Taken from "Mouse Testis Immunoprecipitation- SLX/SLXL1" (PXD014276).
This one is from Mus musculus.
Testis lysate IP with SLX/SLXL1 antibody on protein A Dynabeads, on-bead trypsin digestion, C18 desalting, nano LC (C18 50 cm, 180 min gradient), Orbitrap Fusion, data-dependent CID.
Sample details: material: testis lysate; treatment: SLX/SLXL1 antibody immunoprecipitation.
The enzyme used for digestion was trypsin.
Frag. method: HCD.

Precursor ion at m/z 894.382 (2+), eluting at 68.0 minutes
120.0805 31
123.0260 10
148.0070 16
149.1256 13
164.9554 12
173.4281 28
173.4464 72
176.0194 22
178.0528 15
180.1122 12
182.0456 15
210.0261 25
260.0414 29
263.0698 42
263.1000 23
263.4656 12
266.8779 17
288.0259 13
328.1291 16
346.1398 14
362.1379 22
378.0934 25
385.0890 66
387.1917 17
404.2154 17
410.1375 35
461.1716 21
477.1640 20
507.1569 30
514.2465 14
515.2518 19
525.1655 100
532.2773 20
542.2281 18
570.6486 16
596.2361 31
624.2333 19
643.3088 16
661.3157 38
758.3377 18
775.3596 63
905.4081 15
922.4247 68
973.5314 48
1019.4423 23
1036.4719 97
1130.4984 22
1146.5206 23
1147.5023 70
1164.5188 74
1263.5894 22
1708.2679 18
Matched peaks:
| m/z | ion |
|---|---|
| 404.22 | y3 |
| 532.28 | y4 |
| 661.32 | y5 |
| 775.36 | y6 |
| 922.42 | y7 |
| 1036.47 | y8 |
| 1164.52 | y9 |
| 1263.59 | y10 |
| 263.10 | b2 |
| 410.14 | b3 |
| 525.17 | b4 |
| 624.23 | b5 |
| 387.19 | y3-17 |
| 515.25 | y4-17 |
| 643.31 | y5-18 |
| 758.34 | y6-17 |
| 905.41 | y7-17 |
| 1019.44 | y8-17 |
| 1146.52 | y9-18 |
| 1147.50 | y9-17 |
| 346.14 | b3-64 |
| 507.16 | b4-18 |
| 596.24 | a5 |
| 263.07 | internal-DM(+15.99) |
| 362.14 | internal-M(+15.99)DV |
| 477.16 | internal-DM(+15.99)DV |
| 120.08 | imm F |
Best hit: FDM(+15.99)DVQNFNEQQEK (99%)
Modifications: oxidation on M3
Elemental formula: C75H110N20O29S
Calculated mass: 1786.7468 Da
Explained intensity: 63%
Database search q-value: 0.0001
Measured neutral mass: 1786.749 Da
Stretches of unproven order: F1-D2, Q12-K14